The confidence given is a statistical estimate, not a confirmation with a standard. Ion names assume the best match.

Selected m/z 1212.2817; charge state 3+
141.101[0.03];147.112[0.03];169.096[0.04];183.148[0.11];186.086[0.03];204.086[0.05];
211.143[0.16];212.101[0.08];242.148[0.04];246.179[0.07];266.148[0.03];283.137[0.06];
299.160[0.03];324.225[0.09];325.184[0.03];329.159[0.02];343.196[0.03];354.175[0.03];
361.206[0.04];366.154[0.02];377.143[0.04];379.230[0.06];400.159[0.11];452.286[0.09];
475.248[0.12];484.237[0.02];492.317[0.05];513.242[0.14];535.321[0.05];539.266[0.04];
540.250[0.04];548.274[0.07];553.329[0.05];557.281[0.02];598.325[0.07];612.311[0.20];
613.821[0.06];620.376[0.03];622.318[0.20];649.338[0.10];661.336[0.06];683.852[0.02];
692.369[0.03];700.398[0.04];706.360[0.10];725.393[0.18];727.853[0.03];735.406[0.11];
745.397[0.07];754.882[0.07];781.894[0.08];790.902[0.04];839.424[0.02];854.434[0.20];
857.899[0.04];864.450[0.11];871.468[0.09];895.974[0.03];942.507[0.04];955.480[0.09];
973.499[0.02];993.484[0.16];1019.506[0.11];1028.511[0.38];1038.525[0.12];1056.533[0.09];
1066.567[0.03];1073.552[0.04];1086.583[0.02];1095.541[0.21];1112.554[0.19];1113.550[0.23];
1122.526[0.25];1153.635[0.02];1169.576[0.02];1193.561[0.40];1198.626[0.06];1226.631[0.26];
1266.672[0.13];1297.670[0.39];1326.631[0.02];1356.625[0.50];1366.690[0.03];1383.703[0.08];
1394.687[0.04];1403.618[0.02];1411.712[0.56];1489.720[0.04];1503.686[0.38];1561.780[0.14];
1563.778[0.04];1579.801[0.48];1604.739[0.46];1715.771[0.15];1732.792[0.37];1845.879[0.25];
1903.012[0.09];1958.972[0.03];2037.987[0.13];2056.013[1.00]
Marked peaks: y1 147.112 | y2 246.179 | y3 361.206 | y4 475.248 | y5 622.318 | y8 993.484 | y9 1122.526 | y10 1193.561 | y11 1356.625 | y12 1503.686 | y13 1604.739 | y14 1732.792 | y15 1845.879 | y16 1958.972 | y17 2056.013 | y17^2 1028.511 | y19^2 1112.554 | y20^2 1169.576 | y28^2 1561.780 | b3 400.159 | b4 513.242 | b5 612.311 | b6 725.393 | b7 854.434 | b8 955.480 | b9 1056.533 | b10 1113.550 | b10^2 557.281 | b11 1226.631 | b11^2 613.821 | b12 1297.670 | b12^2 649.338 | b13 1411.712 | b13^2 706.360 | b14^2 754.882 | b15 1579.801 | b18 1903.012 | b20^2 1066.567 | y3-18 343.196 | y14-17 1715.771 | y14-18^2 857.899 | y17-18 2037.987 | y17-18^2 1019.506 | b9-18 1038.525 | b10-18 1095.541 | b10-18^2 548.274 | b13-17 1394.687 | b15-17^2 781.894 | internal PA-28 141.101 | internal PA 169.096 | internal PI-28 183.148 | internal AN 186.086 | internal PI 211.143 | internal NP 212.101 | internal IQ 242.148 | internal PAP 266.148 | internal ANP 283.137 | internal PII 324.225 | internal ANPA 354.175 | internal FND 377.143 | internal PAPI 379.230 | internal PIIQ 452.286 | internal PAPII 492.317 | internal PIIQT 553.329 | internal PAPIIQ 620.376 | internal PIIQTF 700.398
Candidate: FDHIVIETTGLANPAPIIQTFYAEEEIFNDVK
Estimated probability: 0.99
PTMs: none | Formula: C168H252N38O52 | Intensity explained: 87% | Observed mass: 3633.823 Da | Residues the ladder does not order: F1-H3, E25-I27

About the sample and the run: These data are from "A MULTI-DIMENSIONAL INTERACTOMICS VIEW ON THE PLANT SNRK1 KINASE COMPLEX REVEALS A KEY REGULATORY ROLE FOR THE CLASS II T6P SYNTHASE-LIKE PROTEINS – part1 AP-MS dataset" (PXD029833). The material is from Arabidopsis thaliana. Digestion enzyme: trypsin.